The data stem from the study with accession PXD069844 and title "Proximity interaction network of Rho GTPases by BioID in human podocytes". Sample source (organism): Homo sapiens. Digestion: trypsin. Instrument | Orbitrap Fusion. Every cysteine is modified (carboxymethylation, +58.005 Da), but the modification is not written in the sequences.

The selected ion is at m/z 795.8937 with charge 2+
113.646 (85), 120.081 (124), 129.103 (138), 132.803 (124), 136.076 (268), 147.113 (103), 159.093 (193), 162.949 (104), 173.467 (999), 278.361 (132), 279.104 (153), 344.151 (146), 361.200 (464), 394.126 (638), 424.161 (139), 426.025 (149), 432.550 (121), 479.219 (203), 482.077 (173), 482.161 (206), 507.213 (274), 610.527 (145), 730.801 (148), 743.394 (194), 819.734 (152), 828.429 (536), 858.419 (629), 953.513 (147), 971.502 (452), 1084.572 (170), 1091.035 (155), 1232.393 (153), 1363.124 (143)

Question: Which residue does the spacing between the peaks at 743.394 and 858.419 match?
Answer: Between the peaks lies a gap of 115.025, matching asparagine (N) with deamidation, for which the residue mass is 115.027.

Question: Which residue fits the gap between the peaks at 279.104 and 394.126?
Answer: The difference is 115.022, which corresponds to aspartate (D), residue mass 115.027.

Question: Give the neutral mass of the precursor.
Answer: It comes to 1589.773 Da, via (m/z − 1.00728) × 2.

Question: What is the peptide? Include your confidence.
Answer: {"YDDILIN[+0.9840]GLPDWR": "99%"}

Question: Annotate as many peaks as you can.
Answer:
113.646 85 unassigned
120.081 124 unassigned
129.103 138 unassigned
132.803 124 unassigned
136.076 268 Y immonium
147.113 103 unassigned
159.093 193 W immonium
162.949 104 unassigned
173.467 999 unassigned
278.361 132 unassigned
279.104 153 b2
344.151 146 unassigned
361.200 464 y2
394.126 638 b3
424.161 139 unassigned
426.025 149 unassigned
432.550 121 unassigned
479.219 203 a4
482.077 173 unassigned
482.161 206 unassigned
507.213 274 b4
610.527 145 unassigned
730.801 148 unassigned
743.394 194 y6
819.734 152 unassigned
828.429 536 unassigned
858.419 629 y7
953.513 147 unassigned
971.502 452 y8
1084.572 170 y9
1091.035 155 unassigned
1232.393 153 unassigned
1363.124 143 unassigned